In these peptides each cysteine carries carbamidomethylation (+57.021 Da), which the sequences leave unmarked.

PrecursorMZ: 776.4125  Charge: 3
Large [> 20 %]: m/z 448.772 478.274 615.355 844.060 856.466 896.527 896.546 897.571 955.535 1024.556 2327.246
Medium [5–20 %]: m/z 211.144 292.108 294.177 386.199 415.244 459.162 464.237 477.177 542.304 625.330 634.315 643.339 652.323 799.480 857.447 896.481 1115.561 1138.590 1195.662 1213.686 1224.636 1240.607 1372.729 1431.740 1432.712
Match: M[+15.9949]PILATNVVCTSQPLAAQAGLR
Reliability: fairly confident, 90%
PTMs: oxidation on M1
Theoretical neutral mass: 2326.2137 Da
Mass error: +0.8 ppm
Explained intensity: 38%
Bond coverage: 8 of 21
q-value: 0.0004
Order taken from the database: M1-A5, N7-V8, T11-Q13, L15-A16, A17-R22
Ion assignments:
896.527  y9
615.355  y6
856.466  b8
448.772  y9²⁺
955.535  b9
643.339  b6
799.480  y8
542.304  b5
1115.561  b10
1195.662  y12-NH3
477.177  CTSQ internal
625.330  b6-H2O

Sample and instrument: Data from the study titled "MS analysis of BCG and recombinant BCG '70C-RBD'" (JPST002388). Sample conditions: organism: Mycobacterium bovis BCG; medium: Sauton medium; extract: SDS-PAGE gel band, in-gel trypsin digest. Protease: trypsin. Spectra from TripleTOF 5600.